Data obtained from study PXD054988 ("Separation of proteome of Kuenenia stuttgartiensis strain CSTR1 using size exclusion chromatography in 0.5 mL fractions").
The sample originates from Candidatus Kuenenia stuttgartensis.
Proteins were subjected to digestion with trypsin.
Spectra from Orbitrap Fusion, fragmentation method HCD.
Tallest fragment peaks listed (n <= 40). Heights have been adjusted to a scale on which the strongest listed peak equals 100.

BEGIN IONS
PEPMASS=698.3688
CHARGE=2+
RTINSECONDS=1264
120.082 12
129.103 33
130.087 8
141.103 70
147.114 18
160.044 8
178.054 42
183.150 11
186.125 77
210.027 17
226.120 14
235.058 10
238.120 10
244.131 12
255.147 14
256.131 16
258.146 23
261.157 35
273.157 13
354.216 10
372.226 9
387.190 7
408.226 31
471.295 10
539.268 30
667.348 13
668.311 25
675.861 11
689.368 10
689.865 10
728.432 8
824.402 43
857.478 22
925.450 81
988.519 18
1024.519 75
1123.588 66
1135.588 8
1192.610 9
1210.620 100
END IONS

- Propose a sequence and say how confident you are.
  {"[Carbamidomethyl]-KSVVTGVEMFNK": 0.85, "K[Carbamidomethyl]SVVTGVEMFNK": 0.05}
These differ only in where the modification sits.

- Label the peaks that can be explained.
  y11 at 1210.62; y8 at 925.45; b1 at 186.13; y9 at 1024.52; y10 at 1123.59; y7 at 824.40; y2 at 261.16; y1-H2O at 129.10; y3 at 408.23; y4 at 539.27; y5 at 668.31; internal-VTG at 258.15; b8 at 857.48; b9 at 988.52; y1 at 147.11; b2-NH3 at 256.13; b2-H2O at 255.15; b2 at 273.16; imm. F at 120.08; y2-NH3 at 244.13; b4 at 471.30; precursor-NH3²⁺ at 689.87; precursor-H2O²⁺ at 689.37; b3-H2O at 354.22; y11-H2O at 1192.61; b3 at 372.23; y1-NH3 at 130.09; b10 at 1135.59; b7 at 728.43; internal-TGVE at 387.19